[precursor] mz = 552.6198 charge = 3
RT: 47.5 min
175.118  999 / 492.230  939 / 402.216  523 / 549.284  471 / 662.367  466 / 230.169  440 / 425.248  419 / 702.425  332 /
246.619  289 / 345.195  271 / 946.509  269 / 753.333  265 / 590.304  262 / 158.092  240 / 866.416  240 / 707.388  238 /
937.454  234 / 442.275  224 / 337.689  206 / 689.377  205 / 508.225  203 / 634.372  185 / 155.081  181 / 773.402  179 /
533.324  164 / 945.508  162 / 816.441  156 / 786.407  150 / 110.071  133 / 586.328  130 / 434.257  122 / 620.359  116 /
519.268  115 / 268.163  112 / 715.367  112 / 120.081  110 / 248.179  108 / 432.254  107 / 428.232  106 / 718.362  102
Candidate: [TMT6plex]-FGVSSVAEAM[Oxidation]SLGR
P(correct): 0.90
Mods: a TMT 6/10/11-plex tag on the N-terminus and oxidation on M10; Elemental formula: C68[13C]4H119N18[15N]O23S; Monoisotopic mass: 1654.8551 Da; Precursor error: -10.6 ppm; Intensity explained: 30%; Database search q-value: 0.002; Protein: DNA polymerase delta catalytic subunit (Pold1, P52431); Position in protein: 761-774; Organism: Mus musculus; Precursor neutral mass: 1654.838 Da; Stretches of unproven order: F1-G2, V6-M10, S11-G13
Annotated peaks:
175.118  999 = y1 / 492.230  939 = ? / 402.216  523 = ? / 549.284  471 = ? / 662.367  466 = ? / 230.169  440 = cleaved tag / 425.248  419 = ? / 702.425  332 = ? /
246.619  289 = ? / 345.195  271 = ? / 946.509  269 = ? / 753.333  265 = ? / 590.304  262 = ? / 158.092  240 = y1-NH3 / 866.416  240 = ? / 707.388  238 = b5 /
937.454  234 = ? / 442.275  224 = ? / 337.689  206 = ? / 689.377  205 = b5-H2O / 508.225  203 = ? / 634.372  185 = ? / 155.081  181 = ? / 773.402  179 = ? /
533.324  164 = b3 / 945.508  162 = ? / 816.441  156 = ? / 786.407  150 = y8-CH4SO / 110.071  133 = ? / 586.328  130 = y6-CH4SO / 434.257  122 = b2 / 620.359  116 = b4 /
519.268  115 = ? / 268.163  112 = ? / 715.367  112 = y7-CH4SO / 120.081  110 = immonium F / 248.179  108 = ? / 432.254  107 = y4 / 428.232  106 = ? / 718.362  102 = ?

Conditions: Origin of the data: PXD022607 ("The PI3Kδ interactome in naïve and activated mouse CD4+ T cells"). Source organism: Mus musculus. Cleavage enzyme: trypsin. Spectra from Q Exactive Plus, fragmentation method HCD.